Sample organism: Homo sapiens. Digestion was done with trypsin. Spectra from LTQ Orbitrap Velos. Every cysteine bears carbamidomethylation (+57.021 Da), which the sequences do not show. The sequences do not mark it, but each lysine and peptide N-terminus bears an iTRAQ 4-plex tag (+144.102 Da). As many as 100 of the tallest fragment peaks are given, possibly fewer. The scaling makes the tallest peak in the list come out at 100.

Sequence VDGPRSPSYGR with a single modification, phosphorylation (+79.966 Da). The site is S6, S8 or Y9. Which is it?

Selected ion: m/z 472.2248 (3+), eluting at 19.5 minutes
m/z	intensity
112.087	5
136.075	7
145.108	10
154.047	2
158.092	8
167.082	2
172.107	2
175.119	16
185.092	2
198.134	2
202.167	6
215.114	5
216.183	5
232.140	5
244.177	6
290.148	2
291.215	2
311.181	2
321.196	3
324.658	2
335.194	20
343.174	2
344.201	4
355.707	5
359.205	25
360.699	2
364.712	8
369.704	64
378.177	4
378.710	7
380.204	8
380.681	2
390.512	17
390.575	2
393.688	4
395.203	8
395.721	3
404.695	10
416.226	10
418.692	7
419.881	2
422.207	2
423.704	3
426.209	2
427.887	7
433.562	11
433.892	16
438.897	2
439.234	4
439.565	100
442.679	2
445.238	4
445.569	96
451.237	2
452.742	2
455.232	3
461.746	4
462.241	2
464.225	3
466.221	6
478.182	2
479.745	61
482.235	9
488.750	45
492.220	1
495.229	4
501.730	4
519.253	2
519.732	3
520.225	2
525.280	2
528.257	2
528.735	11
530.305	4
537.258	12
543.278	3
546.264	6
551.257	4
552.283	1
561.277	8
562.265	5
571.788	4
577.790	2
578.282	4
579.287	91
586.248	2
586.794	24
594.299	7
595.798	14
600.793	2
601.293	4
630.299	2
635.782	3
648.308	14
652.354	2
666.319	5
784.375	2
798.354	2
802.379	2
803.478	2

Site assignment: S6 (VDGPRS[Phospho]PSYGR). When tested against b6++ at 418.692, y4 at 482.235 and y5 at 579.287, the placement at S6 holds and the placement at S8 does not. A fit to y3 at 395.203, y4 at 482.235 and y5 at 579.287 is obtained with S6 and not with Y9.

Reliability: secure
Marked peaks:
  175.12 y1
  232.14 y2
  395.20 y3
  482.24 y4
  579.29 y5
  290.15 y5++
  528.74 y9++
  586.25 y10++
  244.18 b1
  359.21 b2
  416.23 b3
  335.19 b5++
  418.69 b6++
  158.09 y1-NH3
  215.11 y2-NH3
  378.18 y3-NH3
  464.23 y4-H2O
  561.28 y5-H2O
  562.27 y5-NH3
  648.31 y6-H3PO4
  324.66 y6-H3PO4++
  451.24 y8-H3PO4++
  479.75 y9-H3PO4++
  519.73 y9-H2O++
  520.23 y9-NH3++
  537.26 y10-H3PO4++
  652.35 b5-NH3
  369.70 b6-H3PO4++
  461.75 b8-H3PO4++
  501.73 b8-H2O++
  543.28 b9-H3PO4++
  571.79 b10-H3PO4++
  216.18 a1
  439.57 precursor-H3PO4+++
  466.22 precursor-H2O+++
  167.08 internal PS-H2O
  185.09 internal PS
  311.18 internal GPR
  426.21 internal DGPR
  478.18 internal GPRS[Phospho]
  112.09 immonium R-NH3
  136.08 immonium Y
  145.11 cleaved tag